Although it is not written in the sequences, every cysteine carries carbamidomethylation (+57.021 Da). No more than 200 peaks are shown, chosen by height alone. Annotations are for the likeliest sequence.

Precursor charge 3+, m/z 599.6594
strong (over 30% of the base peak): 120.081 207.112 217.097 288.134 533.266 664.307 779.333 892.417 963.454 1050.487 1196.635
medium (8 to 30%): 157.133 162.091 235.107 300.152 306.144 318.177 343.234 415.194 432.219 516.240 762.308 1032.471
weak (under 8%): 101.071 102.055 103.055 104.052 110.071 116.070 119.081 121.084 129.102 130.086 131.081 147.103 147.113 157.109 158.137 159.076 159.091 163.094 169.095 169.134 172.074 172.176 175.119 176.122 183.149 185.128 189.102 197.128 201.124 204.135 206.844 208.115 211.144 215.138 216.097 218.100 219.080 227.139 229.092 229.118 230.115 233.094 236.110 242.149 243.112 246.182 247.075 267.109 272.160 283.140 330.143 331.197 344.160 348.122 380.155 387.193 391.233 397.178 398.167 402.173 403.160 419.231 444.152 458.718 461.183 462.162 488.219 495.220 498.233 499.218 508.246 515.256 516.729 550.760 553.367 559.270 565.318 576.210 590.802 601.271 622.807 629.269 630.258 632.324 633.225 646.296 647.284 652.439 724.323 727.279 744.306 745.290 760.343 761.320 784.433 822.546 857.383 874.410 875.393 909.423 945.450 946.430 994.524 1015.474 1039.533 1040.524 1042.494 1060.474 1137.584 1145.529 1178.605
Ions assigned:
147.113 y1
246.182 y2
343.234 y3
553.367 y5
652.439 y6
822.546 y8
784.433 y14 2+
230.115 b2
724.323 b6
488.219 b8 2+
516.729 b9 2+
1145.529 b10
622.807 b11 2+
129.102 y1-H2O
130.086 y1-NH3
101.071 imm(Q)
102.055 imm(E)
110.071 imm(H)
Peptide candidates:
1. TQHELDHNGLVPLPVK - 90%
Modified residues: none | Formula: C80H129N23O24 | Theoretical neutral mass: 1795.9581 Da | Share of listed intensity explained: 6% | Cleavages seen: 9 of 15 | Precursor neutral mass: 1795.956 Da | Residues the ladder does not order: T1-Q2, H3-D6, H7-N8, P12-L13

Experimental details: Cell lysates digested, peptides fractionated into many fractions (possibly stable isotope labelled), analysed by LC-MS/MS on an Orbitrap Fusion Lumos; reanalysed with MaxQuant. Conditions of this sample: material: cells. Peptides were generated by digestion with trypsin. Source instrument: Orbitrap Fusion Lumos.